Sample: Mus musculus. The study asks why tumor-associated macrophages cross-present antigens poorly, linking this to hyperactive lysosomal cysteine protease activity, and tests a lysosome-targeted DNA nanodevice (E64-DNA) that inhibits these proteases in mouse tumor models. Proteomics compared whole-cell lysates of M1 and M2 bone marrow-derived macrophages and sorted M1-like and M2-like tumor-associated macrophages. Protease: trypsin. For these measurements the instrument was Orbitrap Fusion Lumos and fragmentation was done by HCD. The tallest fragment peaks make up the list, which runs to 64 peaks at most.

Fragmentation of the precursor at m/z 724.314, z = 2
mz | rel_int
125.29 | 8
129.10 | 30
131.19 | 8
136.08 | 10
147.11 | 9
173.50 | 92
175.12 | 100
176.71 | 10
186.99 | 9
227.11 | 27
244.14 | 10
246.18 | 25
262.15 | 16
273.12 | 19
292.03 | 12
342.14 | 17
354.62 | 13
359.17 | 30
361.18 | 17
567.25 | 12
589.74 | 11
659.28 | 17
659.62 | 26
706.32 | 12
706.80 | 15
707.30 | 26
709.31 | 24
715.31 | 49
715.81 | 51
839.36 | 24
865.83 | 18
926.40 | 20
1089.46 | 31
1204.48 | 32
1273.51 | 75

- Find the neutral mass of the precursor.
  From (m/z − 1.00728) × 2 we get 1446.613 Da.

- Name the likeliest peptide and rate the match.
  SRDYSGSQGGYDR
Confidence: firm, 99%

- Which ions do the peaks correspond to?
  136.08 imm(Y), 175.12 y1, 227.11 b2-NH3, 244.14 b2, 273.12 y2-NH3, 342.14 b3-NH3, 359.17 b3, 567.25 y5, 715.31 precursor-H2O++, 715.81 precursor-NH3++, 839.36 y8, 926.40 y9, 1089.46 y10, 1204.48 y11, 1273.51 b12

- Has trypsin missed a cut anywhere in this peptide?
  The enzyme failed to cut after R2, giving a count of 1.